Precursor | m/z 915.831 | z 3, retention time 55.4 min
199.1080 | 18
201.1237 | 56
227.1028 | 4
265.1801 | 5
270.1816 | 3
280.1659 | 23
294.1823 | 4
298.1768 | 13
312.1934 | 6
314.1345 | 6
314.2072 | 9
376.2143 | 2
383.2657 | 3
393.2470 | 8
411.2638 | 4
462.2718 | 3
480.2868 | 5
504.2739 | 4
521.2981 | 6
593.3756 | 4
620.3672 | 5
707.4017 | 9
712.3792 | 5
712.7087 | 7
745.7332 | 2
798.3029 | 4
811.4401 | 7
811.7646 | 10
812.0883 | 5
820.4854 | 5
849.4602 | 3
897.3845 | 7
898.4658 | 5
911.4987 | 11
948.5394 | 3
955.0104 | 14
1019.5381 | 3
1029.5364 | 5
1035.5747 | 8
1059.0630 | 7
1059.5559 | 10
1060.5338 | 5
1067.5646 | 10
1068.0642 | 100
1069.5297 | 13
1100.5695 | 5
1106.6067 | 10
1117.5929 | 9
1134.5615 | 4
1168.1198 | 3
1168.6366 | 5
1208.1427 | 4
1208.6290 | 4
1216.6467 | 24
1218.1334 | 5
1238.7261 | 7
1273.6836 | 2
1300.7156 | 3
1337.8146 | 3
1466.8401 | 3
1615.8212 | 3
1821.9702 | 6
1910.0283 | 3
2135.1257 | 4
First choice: TVLPTVPESPEEEVK(+4)ASQLSVQQNK(+4) - 0.99
Elemental formula: C118H189[2H]8N31O43
Intensity explained: 77%
Cleavages seen: 20 of 24
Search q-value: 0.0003
Species: Homo sapiens
Explained peaks:
199.1080 | 18 internal-PT
201.1237 | 56 b2
227.1028 | 4 internal-PE
265.1801 | 5 y2
270.1816 | 3 unassigned
280.1659 | 23 internal-PTV-H2O
294.1823 | 4 internal-LPT-H2O
298.1768 | 13 internal-PTV
312.1934 | 6 internal-LPT
314.1345 | 6 internal-PES
314.2072 | 9 b3
376.2143 | 2 y3-NH3
383.2657 | 3 a4
393.2470 | 8 y3
411.2638 | 4 b4
462.2718 | 3 unassigned
480.2868 | 5 unassigned
504.2739 | 4 y4-NH3
521.2981 | 6 y4
593.3756 | 4 b6-H2O
620.3672 | 5 y5
707.4017 | 9 y6
712.3792 | 5 unassigned
712.7087 | 7 unassigned
745.7332 | 2 unassigned
798.3029 | 4 unassigned
811.4401 | 7 b15-H2O 2+
811.7646 | 10 unassigned
812.0883 | 5 unassigned
820.4854 | 5 y7
849.4602 | 3 unassigned
897.3845 | 7 unassigned
898.4658 | 5 unassigned
911.4987 | 11 y16 2+
948.5394 | 3 y8
955.0104 | 14 y17 2+
1019.5381 | 3 y18 2+
1029.5364 | 5 unassigned
1035.5747 | 8 y9
1059.0630 | 7 y19-H2O 2+
1059.5559 | 10 y19-NH3 2+
1060.5338 | 5 unassigned
1067.5646 | 10 unassigned
1068.0642 | 100 y19 2+
1069.5297 | 13 unassigned
1100.5695 | 5 unassigned
1106.6067 | 10 y10
1117.5929 | 9 y20 2+
1134.5615 | 4 unassigned
1168.1198 | 3 y21 2+
1168.6366 | 5 unassigned
1208.1427 | 4 y22-NH3 2+
1208.6290 | 4 unassigned
1216.6467 | 24 y22 2+
1218.1334 | 5 unassigned
1238.7261 | 7 y11
1273.6836 | 2 unassigned
1300.7156 | 3 unassigned
1337.8146 | 3 y12
1466.8401 | 3 y13
1615.8212 | 3 unassigned
1821.9702 | 6 y16
1910.0283 | 3 unassigned
2135.1257 | 4 y19

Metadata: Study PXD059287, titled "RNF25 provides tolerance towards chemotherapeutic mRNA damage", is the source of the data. The sample was obtained from Homo sapiens. Conditions of this sample: strain: HAP1; material: cells; dose: 5 µM; time: 4 hours; extract: diGly (ubiquitin remnant) peptide enrichment. The digesting enzyme was trypsin. The spectra come from Q Exactive Plus, and fragmentation was by HCD.